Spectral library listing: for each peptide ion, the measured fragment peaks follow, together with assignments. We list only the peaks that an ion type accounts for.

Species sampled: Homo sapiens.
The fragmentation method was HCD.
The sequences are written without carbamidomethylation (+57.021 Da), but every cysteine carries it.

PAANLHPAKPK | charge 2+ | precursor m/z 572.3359
- 110.072 -- 32 immonium H
- 129.103 -- 391 y1-H2O
- 141.103 -- 155 a2
- 169.098 -- 302 b2
- 226.156 -- 424 y2-H2O
- 235.119 -- 36 HP internal
- 240.136 -- 206 b3
- 244.167 -- 964 y2
- 297.193 -- 86 PAK internal
- 354.180 -- 193 b4
- 354.253 -- 71 y3-H2O
- 372.267 -- 43 y3
- 436.236 -- 64 ANLH internal
- 439.269 -- 71 a5
- 443.302 -- 51 y4
- 450.239 -- 182 b5-NH3
- 467.265 -- 243 b5
- 488.296 -- 51 y9++
- 540.354 -- 888 y5
- 563.335 -- 129 precursor-H2O++
- 576.329 -- 196 a6
- 587.297 -- 81 b6-NH3
- 604.322 -- 999 b6
- 677.410 -- 273 y6
- 772.409 -- 56 b8
- 790.495 -- 70 y7
- 900.506 -- 532 b9
- 904.540 -- 83 y8
Match confidence: 0.99

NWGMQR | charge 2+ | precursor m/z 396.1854
- 159.093 -- 146 immonium W
- 175.119 -- 133 y1
- 273.135 -- 292 a2
- 284.103 -- 43 b2-NH3
- 286.152 -- 32 y2-NH3
- 301.131 -- 42 b2
- 303.178 -- 83 y2
- 330.650 -- 109 y5-NH3++
- 339.163 -- 32 y5++
- 387.673 -- 91 precursor-NH3++
- 434.218 -- 163 y3
- 474.217 -- 45 y4-NH3
- 491.241 -- 999 y4
- 677.321 -- 87 y5
Match confidence: 0.99

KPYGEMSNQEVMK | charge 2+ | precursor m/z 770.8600
- 129.103 -- 999 y1-H2O
- 130.087 -- 205 y1-NH3
- 147.113 -- 599 y1
- 209.129 -- 212 b2-NH3
- 226.156 -- 848 b2
- 278.154 -- 987 y2
- 371.210 -- 407 b3-H2O
- 377.225 -- 232 y3
- 389.220 -- 157 b3
- 575.283 -- 109 b5
- 761.859 -- 405 precursor-H2O++
- 966.444 -- 161 y8
- 1152.514 -- 462 y10
- 1315.571 -- 566 y11
- 1412.638 -- 193 y12
Match confidence: 0.99

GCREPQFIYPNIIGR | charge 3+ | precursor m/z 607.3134
- 101.071 -- 42 immonium Q
- 102.055 -- 55 immonium E
- 120.081 -- 385 immonium F
- 136.075 -- 388 immonium Y
- 175.119 -- 77 y1
- 212.103 -- 117 PN internal
- 226.117 -- 74 PQ internal
- 232.140 -- 59 y2
- 233.164 -- 87 FI-CO internal
- 261.159 -- 35 FI internal
- 325.186 -- 77 PNI internal
- 335.205 -- 207 y6++
- 345.224 -- 75 y3
- 364.660 -- 65 b6++
- 416.736 -- 55 y7++
- 429.681 -- 111 b7-NH3++
- 438.195 -- 164 b7++
- 458.310 -- 67 y4
- 494.736 -- 62 b8++
- 503.202 -- 64 b4
- 572.349 -- 133 y5
- 652.374 -- 34 y6-NH3
- 669.403 -- 999 y6
- 700.314 -- 33 a6
- 728.313 -- 154 b6
- 815.435 -- 46 y7-NH3
- 832.466 -- 432 y7
- 847.384 -- 90 a7
- 875.382 -- 222 b7
- 945.552 -- 112 y8
- 960.471 -- 99 a8
- 988.465 -- 145 b8
- 1092.621 -- 72 y9
- 1123.540 -- 52 a9
- 1151.528 -- 72 b9
Match confidence: 0.99